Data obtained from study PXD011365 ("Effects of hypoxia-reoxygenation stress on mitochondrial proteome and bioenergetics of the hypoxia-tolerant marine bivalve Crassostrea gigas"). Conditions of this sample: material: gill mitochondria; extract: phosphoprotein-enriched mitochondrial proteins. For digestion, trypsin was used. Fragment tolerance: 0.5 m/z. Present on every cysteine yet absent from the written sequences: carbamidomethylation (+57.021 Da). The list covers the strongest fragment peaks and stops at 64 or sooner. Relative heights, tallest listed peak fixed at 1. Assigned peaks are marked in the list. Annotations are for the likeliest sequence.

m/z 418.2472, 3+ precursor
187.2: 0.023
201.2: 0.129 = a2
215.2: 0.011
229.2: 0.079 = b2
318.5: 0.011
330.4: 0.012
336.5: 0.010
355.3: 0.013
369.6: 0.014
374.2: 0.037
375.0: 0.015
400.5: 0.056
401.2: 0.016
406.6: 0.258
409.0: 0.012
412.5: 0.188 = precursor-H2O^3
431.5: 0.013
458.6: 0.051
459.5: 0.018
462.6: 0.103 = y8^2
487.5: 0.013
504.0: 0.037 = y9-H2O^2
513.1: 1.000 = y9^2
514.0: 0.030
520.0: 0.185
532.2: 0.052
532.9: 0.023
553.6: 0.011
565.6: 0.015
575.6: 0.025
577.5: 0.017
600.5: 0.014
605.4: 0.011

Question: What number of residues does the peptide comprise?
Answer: 11 residues long.

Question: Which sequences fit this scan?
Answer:
- DLTSVHLLLNK	99%